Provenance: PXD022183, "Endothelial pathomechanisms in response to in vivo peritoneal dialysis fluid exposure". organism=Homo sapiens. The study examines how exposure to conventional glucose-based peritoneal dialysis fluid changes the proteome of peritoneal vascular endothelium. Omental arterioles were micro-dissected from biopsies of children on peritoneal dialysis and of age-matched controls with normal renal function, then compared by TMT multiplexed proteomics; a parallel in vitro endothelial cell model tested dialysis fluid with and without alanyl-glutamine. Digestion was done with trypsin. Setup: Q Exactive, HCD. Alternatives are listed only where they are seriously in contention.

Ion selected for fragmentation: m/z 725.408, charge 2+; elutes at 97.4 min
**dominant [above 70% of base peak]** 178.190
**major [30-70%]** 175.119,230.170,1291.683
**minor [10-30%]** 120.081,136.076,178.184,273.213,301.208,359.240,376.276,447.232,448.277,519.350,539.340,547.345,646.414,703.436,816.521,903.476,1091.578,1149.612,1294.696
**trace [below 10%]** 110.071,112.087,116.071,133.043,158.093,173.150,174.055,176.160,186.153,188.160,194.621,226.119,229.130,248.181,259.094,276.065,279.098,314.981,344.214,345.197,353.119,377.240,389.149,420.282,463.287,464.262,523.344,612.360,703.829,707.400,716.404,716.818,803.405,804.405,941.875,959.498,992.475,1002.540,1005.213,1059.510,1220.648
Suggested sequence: [+229.1629]-AFVVGIC[+57.0215]DLAR
Match confidence: very high, 99%
Other possibilities: -
Theoretical neutral mass: 1448.8013 Da | Explained intensity: 54% | Bonds covered: 8 of 10 | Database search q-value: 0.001 | Protein: Arf-GAP with coiled-coil, ANK repeat and PH domain-containing protein 1 (ACAP1, Q15027) | Protein's organism: Homo sapiens
Peak identities: 112.087 R-NH3 immonium, 120.081 F immonium, 133.043 C(cam) immonium, 158.093 y1-NH3, 175.119 y1, 229.130 y2-NH3, 230.170 cleaved tag, 273.213 a1, 276.065 int(C[+57.0215]D), 301.208 b1, 359.240 y3, 389.149 int(IC[+57.0215]D), 420.282 a2, 448.277 b2, 519.350 a3, 547.345 b3, 646.414 b4, 703.436 b5, 716.404 parent-H2O(2+), 804.405 y7, 816.521 b6, 903.476 y8, 1002.540 y9, 1091.578 b8, 1149.612 y10